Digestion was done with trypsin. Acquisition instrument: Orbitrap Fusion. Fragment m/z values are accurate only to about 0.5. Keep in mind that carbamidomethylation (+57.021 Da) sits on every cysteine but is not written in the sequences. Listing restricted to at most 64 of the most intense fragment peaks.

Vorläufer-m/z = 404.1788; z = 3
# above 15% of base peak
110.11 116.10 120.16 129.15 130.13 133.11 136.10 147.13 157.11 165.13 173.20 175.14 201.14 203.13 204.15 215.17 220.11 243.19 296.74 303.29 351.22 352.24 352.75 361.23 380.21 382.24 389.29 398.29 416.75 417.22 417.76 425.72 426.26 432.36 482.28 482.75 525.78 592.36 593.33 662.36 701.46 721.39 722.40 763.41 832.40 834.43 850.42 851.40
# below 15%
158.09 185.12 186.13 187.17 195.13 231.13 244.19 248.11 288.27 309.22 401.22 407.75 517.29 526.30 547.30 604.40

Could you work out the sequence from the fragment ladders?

A precursor at m/z 404.1788 with charge 3+ means a neutral mass of 1209.515 Da.

y ions in order from the C-terminus, measured from water plus a proton (19.018):
y1 175.14: +156.12 = R
y2 303.29: +128.15 = K/Q
y3 432.36: +129.07 = E
y4 592.36: +160.00 = C(+57.02)
y5 721.39: +129.03 = E
y6 850.42: +129.03 = E
Remaining mass between the last y ion and MH+: 360.10 = a gap that this step does not resolve

These singly charged ions give only part of the sequence: [gap 360.10]EECE(K/Q)R.

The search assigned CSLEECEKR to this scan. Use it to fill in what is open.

- C(cam)SL: calculated 360.147, observed 360.10
Total: 1209.512 Da calculated, 1209.515 Da from the precursor.

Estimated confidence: 99%
Peak annotations: y1 at 175.14, y2 at 303.29, y3 at 432.36, y4 at 592.36, y4^2 at 296.74, y5 at 721.39, y6 at 850.42, y6^2 at 425.72, y7^2 at 482.28, y8^2 at 525.78, b2 at 248.11, y1-18 at 157.11, a1 at 133.11, a2 at 220.11, b3 or y5^2 at 361.23, parent-18^3 at 398.29, y4 iso1 at 593.33, y5 iso1 at 722.40, y6 iso1 at 851.40